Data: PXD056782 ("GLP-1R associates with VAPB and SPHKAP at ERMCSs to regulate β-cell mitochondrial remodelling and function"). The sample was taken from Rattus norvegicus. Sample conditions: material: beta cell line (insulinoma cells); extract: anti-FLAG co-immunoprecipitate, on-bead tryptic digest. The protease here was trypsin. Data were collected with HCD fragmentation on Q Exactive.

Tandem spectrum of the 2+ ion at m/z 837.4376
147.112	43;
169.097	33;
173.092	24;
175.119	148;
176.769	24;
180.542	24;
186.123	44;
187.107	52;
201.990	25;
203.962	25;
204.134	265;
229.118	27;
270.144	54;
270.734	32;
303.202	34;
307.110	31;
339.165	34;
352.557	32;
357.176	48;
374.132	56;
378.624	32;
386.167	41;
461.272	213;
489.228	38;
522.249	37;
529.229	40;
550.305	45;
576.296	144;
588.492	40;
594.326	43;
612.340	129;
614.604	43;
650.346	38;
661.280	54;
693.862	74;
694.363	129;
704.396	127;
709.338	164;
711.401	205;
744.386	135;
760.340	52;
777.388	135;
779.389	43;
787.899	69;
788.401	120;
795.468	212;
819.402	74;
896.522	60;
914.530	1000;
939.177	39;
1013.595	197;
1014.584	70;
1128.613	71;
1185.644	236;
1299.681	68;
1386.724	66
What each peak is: y_1 147.112 | b_2-H2O 169.097 | y_2-H2O 186.123 | b_2 187.107 | y_2 204.134 | b_3-H2O 270.144 | y_3 303.202 | b_4-H2O 357.176 | internal-SNGD 374.132 | internal-NGDV 386.167 | y_5 461.272 | b_5 489.228 | b_6-NH3 529.229 | y_6 576.296 | y_13^2 650.346 | b_7 661.280 | y_14^2 693.862 | y_7 704.396 | y_15^2 744.386 | b_8 760.340 | y_16-NH3^2 779.389 | y_16^2 787.899 | y_16^2 13C 788.401 | y_9-H2O 896.522 | y_9 914.530 | y_10 1013.595 | y_11 1128.613 | y_12 1185.644 | y_13 1299.681 | y_14 1386.724
Rank 1: VSTSNGDVPLKDGTVGK
Confidence: almost certain
PTMs: none
Chemical formula: C70H120N20O27
Source protein: Senataxin (Setx, A0A8I5ZYQ6)
Residues: 753-769
Organism: Rattus norvegicus
Neutral mass: 1672.861 Da